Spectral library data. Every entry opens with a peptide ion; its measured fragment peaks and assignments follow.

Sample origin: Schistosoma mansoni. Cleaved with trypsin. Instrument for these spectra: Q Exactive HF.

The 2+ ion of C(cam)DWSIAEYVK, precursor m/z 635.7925
88.9694 6
93.6007 5
99.7439 9
101.0710 7
102.0554 7 imm E
102.4224 6
112.6013 10
120.0806 52
129.1020 40 y1-H2O
130.0649 11
130.0859 35 y1-NH3
133.0430 36 a1
136.0754 55 imm Y
143.1176 14
147.1124 41 y1
157.0607 10
157.1336 8
159.0912 71 imm W
169.0967 5
173.1280 10 internal-SI-CO
175.1191 15
183.1486 6
184.1416 5
185.0556 38
201.0866 23 internal-AE
201.1229 10 internal-SI
204.2818 6
230.0594 35
246.1806 14 y2
248.0692 17 a2
254.9644 6
276.0646 77 b2
282.1816 9
288.2028 10
314.1700 11 internal-IAE
329.0251 8
364.1486 19 internal-AEY
383.1953 8
396.1432 18
396.1882 21
396.2253 17
396.2617 21
396.2893 26
396.3148 11
401.2028 8 internal-SIAE
404.5287 7
409.2442 21 y3
417.1213 8
444.1332 10 b3-H2O
505.1882 9
509.5767 8
531.1642 12 b4-H2O
538.2860 19 y4
547.5931 9
555.3383 10
586.3303 10
609.3242 59 y5
632.3170 16
703.3474 16
722.4066 21 y6
778.3713 15
809.4387 100 y7
995.5265 18 y8
Posterior probability: 99%

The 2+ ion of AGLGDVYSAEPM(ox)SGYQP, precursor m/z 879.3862
131.1174 6
136.0752 100 imm Y
171.1122 5 internal-GL
181.0968 15
193.0970 13 internal-GY-CO
197.1279 5
198.1874 12
221.0911 5 internal-GY
226.1182 36 y2-H2O
227.1017 45 y2-NH3
242.1500 11 b3
244.1287 5 y2
245.0949 45 internal-PM(ox)
283.1028 7
286.1383 5 internal-LGD
292.1280 20 internal-YQ
308.1238 10 internal-SGY
314.1162 13 internal-PM(ox)S-H2O
332.1277 17 internal-PM(ox)S
343.1613 12 internal-GLGD
349.1499 5 internal-GYQ
356.1262 6
368.1923 12
371.1374 14
389.1495 14 internal-PM(ox)SG
396.1870 22 b5-H2O
402.5233 5
414.1975 17 b5
436.1827 5 internal-SGYQ
467.2614 5
468.2457 7
482.1702 21
485.2716 13 a6
488.2133 5
495.2562 9 b6-H2O
500.1833 8
513.2666 18 b6
524.2158 37
532.2422 9
552.2113 19 internal-PM(ox)SGY
554.2557 5
569.2377 21
587.3267 8
598.2616 5
616.2708 27
648.3364 7 a7
658.3209 5 b7-H2O
662.2605 10
676.3301 6 b7
680.2682 77 y6-H2O
731.3333 7 y7-CH4SO
778.3071 6 y7-NH3
795.3333 17 y7
799.4225 5
839.3257 5
945.4302 41 b10-H2O
962.4719 26
963.4358 47 b10
964.4563 5
1207.5322 5 b12
1336.6343 5
1351.5764 7 b14
1609.9587 8
1610.2017 7
Posterior probability: 99%